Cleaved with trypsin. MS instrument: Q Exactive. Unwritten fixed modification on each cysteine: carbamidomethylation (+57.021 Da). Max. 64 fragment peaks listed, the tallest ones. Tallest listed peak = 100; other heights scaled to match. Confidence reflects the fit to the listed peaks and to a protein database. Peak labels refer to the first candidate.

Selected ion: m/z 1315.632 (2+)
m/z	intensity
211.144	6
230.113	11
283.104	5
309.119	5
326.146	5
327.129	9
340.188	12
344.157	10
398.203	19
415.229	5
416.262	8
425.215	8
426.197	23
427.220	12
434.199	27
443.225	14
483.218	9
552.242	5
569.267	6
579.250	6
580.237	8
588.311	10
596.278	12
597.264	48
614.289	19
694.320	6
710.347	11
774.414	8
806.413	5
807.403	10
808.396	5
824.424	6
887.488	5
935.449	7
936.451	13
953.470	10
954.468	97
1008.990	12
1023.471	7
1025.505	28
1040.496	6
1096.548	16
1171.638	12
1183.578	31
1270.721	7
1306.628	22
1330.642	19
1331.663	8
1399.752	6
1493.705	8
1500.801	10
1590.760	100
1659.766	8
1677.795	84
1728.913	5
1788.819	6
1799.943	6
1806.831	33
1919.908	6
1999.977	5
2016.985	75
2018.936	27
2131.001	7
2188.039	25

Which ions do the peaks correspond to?
y14 1590.760 | y8 954.468 | y15 1677.795 | y18 2016.985 | y5 597.264 | y16 1806.831 | y11 1183.578 | y9 1025.505 | y4 434.199 | y20 2188.039 | b4-NH3 426.197 | parent-H2O^2 1306.628 | y12 1330.642 | b6 614.289 | y10 1096.548 | b4 443.225 | b9-NH3 936.451 | int. PLES 427.220 | y18^2 1008.990 | b6-H2O 596.278 | int. PLE 340.188 | b2 230.113 | y6 710.347 | b3 344.157 | b9 953.470 | b8-NH3 807.403 | b3-NH3 327.129 | b5-NH3 483.218 | y5-NH3 580.237 | y13 1493.705 | b16-NH3 1659.766 | b4-H2O 425.215 | b10-NH3 1023.471 | y19 2131.001 | int. PL 211.144 | y5-H2O 579.250 | b10 1040.496 | b7-NH3 694.320 | y17 1919.908 | b8 824.424 | y16-H2O 1788.819 | b3-H2O 326.146 | a4 415.229 | b8-H2O 806.413

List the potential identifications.
QTNVGNPLESPYFSAAPFLYGSDR
Est. probability: 99%

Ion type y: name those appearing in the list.
y4, y5, y6, y8, y9, y10, y11, y12, y13, y14, y15, y16, y17, y18, y19 and y20.

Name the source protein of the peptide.
Catalase (EHO51_12480, A0A3G8M6V1, Methylocystis rosea), residues 282 to 305; number of other genes with the same peptide: 1.